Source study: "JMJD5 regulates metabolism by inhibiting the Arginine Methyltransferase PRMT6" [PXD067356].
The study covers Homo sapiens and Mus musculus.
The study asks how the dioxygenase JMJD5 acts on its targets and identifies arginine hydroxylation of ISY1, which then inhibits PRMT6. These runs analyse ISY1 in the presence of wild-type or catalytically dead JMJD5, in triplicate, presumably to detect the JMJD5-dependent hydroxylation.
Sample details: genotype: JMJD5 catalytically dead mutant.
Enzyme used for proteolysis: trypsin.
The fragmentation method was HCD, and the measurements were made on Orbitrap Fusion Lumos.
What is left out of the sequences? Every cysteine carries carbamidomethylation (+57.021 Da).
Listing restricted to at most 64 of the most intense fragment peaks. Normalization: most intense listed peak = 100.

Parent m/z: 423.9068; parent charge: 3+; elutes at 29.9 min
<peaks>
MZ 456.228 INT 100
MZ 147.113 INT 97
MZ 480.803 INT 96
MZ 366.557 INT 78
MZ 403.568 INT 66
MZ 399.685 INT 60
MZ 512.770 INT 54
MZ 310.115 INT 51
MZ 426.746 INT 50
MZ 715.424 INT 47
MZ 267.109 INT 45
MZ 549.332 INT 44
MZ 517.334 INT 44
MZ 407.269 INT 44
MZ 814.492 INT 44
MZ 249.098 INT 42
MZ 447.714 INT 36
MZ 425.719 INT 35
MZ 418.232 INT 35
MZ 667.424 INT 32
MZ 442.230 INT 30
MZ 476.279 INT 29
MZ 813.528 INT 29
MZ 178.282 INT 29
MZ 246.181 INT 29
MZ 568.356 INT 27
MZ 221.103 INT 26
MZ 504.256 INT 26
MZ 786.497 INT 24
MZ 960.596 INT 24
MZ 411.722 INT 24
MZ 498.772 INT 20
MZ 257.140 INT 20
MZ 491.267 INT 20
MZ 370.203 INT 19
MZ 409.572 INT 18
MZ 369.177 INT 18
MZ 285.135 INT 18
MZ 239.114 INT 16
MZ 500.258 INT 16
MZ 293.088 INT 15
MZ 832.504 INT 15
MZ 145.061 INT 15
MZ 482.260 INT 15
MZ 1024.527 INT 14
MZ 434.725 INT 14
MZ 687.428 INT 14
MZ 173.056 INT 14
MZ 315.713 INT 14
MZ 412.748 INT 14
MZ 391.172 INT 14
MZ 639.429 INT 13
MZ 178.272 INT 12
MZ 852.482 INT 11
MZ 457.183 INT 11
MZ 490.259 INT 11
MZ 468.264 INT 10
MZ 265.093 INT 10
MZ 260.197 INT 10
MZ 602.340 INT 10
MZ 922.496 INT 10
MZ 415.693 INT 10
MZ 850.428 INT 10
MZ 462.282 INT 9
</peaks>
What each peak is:
- a1, 145.06
- y1, 147.11
- b1, 173.06
- y2, 246.18
- HF-CO internal, 257.14
- HF internal, 285.14
- b2, 310.12
- y9^3, 366.56
- b6-NH3^2, 391.17
- b6^2, 399.69
- y7^2, 407.27
- precursor-NH3^3, 418.23
- b7-NH3^2, 447.71
- b7^2, 456.23
- b3, 457.18
- y8^2, 480.80
- b8-NH3^2, 504.26
- b8^2, 512.77
- y9^2, 549.33
- y7, 813.53
- y8, 960.60
- b8, 1024.53
Candidate sequences:
- (carb)-EHFGQRLLVK, probability 90%
Molecular formula: C57H92N18O15
Theoretical neutral mass: 1268.6990 Da
Neutral mass: 1268.699 Da
Order not fixed by the main ion series: G4-R6